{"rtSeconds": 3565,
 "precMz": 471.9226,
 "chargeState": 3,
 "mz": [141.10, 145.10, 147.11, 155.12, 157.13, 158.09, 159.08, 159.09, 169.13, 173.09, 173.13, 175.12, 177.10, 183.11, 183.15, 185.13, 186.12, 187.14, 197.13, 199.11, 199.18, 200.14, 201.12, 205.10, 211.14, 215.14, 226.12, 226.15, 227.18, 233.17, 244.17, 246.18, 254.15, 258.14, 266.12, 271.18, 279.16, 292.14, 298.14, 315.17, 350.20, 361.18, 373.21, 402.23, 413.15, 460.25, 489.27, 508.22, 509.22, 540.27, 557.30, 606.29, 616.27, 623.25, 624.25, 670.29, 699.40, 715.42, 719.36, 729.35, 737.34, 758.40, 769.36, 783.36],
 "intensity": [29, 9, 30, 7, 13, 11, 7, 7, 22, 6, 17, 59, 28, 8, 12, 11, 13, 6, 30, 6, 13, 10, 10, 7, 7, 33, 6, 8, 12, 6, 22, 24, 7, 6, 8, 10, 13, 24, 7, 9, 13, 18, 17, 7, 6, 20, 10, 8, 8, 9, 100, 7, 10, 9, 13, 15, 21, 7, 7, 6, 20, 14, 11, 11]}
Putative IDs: {"K[+57.0215]EWDLKPVADR": "70%", "[+57.0215]-KEWDLKPVADR": "15%"}
Same sequence; the site is what is uncertain.
Assigned peaks for the leading candidate:
y1-NH3 158.09
immonium W 159.09
y1 175.12
y5^2 279.16
b2-NH3 298.14
b2 315.17
y3 361.18
y4 460.25
y5 557.30
b4 616.27
b5 729.35

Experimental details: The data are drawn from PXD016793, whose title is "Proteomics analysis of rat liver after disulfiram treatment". The sample under study is from Rattus norvegicus. Sample conditions: strain: Sprague-Dawley; material: liver; treatment: none (standard diet alone); dose: 0 mg/kg body weight; medium: standard diet; time: 12 weeks. The peptides come from proteins digested with trypsin. Instrument and fragmentation method: Q Exactive, HCD.